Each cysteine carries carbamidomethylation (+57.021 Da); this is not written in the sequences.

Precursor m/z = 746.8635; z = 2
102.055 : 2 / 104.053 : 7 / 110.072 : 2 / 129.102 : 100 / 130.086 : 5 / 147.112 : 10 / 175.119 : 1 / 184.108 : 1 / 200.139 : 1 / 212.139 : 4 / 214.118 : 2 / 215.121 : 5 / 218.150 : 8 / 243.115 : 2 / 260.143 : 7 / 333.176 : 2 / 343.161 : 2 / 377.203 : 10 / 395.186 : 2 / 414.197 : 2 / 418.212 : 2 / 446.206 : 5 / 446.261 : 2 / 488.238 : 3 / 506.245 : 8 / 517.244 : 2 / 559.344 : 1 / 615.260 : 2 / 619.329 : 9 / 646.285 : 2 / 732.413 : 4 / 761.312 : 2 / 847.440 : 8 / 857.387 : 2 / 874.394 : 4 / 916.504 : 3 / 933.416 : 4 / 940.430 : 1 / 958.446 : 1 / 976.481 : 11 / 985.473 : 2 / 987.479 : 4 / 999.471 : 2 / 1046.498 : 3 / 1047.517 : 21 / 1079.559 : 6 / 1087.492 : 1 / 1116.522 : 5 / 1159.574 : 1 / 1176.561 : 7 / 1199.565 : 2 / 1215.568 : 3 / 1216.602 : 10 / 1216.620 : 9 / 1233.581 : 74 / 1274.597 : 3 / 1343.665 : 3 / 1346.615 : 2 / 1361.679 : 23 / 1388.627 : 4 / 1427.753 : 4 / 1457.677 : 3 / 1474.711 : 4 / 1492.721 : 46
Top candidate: MKGEAEDILETEK
Confidence: confident
Molecular formula: C62H105N15O25S; Calculated mass: 1491.7127 Da; Precursor mass error: -0.2 ppm; Bonds covered: 11 of 12; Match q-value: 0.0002; From protein: Plasminogen receptor (KT) (PLGRKT, Q9HBL7); Residues: 106-118; Taxon: Homo sapiens; Observed mass: 1491.712 Da; Order not shown by the fragments: T11-E12
Matched peaks: 129.102 = y1-H2O+ | 1233.581 = y11+ | 1492.721 = parent+ | 1361.679 = y12+ | 1047.517 = y9+ | 976.481 = y8+ | 147.112 = y1+ | 377.203 = y3+ | 619.329 = y5+ | 506.245 = y4+ | 847.440 = y7+ | 1176.561 = y10+ | 104.053 = imm(M) | 260.143 = b2+ | 446.206 = b4+ | 1116.522 = b10+ | 130.086 = y1-NH3+ | 732.413 = y6+ | 987.479 = b9+ | 874.394 = b8+ | 1215.568 = y11-H2O+ | 1343.665 = y12-H2O+ | 488.238 = y4-H2O+ | 517.244 = b5+ | 1346.615 = b12+ | 1199.565 = b11-H2O+ | 102.055 = imm(E) | 243.115 = b2-NH3+ | 646.285 = b6+ | 761.312 = b7+ | 418.212 = a4+

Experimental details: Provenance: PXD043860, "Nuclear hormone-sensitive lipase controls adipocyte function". Sampled organism(s): Homo sapiens. Proteolytic enzyme: trypsin. Mass spectrometer: Q Exactive. Fragments with a clear isotope pattern were recalculated as singly charged ions.